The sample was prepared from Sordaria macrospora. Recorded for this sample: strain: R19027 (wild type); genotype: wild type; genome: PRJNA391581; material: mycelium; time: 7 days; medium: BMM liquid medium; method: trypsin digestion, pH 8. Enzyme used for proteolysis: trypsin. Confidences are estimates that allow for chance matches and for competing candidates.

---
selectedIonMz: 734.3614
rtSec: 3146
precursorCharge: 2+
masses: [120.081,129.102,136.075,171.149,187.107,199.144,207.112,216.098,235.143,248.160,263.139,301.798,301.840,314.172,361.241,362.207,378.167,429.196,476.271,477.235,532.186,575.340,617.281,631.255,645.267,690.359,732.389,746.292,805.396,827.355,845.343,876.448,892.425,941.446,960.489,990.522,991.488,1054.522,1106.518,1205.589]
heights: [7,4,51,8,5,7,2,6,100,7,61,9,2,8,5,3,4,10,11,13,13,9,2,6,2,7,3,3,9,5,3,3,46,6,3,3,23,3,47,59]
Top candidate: YVVDVSDN[Deamidated]VDITK - 99%
Formula: C64H102N14O25; Error: -4.0 ppm; Explained intensity: 84%; Bonds covered: 10 of 12; Protein match: 26S proteasome regulatory subunit 8 homolog (SMACR_04125, A0A8S8ZHT0); Position in protein: 78-90
Ion assignments: 129.102 = y1-H2O | 136.075 = immonium Y | 171.149 = internal-VV-CO | 187.107 = internal-VS | 199.144 = internal-VV | 235.143 = a2 | 248.160 = y2 | 263.139 = b2 | 314.172 = internal-VVD | 361.241 = y3 | 362.207 = b3 | 476.271 = y4 | 477.235 = b4 | 575.340 = y5 | 690.359 = y6 | 805.396 = y7 | 892.425 = y8 | 991.488 = y9 | 1106.518 = y10 | 1205.589 = y11